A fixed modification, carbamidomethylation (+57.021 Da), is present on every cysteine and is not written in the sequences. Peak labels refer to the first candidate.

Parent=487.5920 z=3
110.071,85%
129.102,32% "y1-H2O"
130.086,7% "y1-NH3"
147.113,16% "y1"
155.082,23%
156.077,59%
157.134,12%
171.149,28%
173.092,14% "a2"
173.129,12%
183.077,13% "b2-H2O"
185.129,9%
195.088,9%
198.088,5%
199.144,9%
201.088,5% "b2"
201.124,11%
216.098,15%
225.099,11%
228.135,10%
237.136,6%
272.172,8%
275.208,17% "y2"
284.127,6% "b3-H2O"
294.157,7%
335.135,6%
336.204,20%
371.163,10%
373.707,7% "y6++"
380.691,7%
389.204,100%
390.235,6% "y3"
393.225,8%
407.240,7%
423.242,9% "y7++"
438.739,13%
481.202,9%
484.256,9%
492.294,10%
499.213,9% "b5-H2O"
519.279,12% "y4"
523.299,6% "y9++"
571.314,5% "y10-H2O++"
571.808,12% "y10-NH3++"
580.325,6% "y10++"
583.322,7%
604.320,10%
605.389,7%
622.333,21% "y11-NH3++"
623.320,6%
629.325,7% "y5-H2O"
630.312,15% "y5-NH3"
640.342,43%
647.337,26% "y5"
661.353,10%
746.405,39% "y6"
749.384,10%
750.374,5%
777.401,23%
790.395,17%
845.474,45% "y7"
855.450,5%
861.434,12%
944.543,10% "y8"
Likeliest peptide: EATNTVVVQEDKK
Reliability: secure
Monoisotopic mass: 1459.7518 Da; Error: +1.6 ppm; Protein: Protein disulfide-isomerase (pdia3, A0A8M1NXI0)

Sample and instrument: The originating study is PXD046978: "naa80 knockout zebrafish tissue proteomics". The sample under study is from Danio rerio. Sample conditions: material: gut; genotype: wild type. Protein cleavage by trypsin. Spectra from Orbitrap Exploris 480, fragmentation method HCD.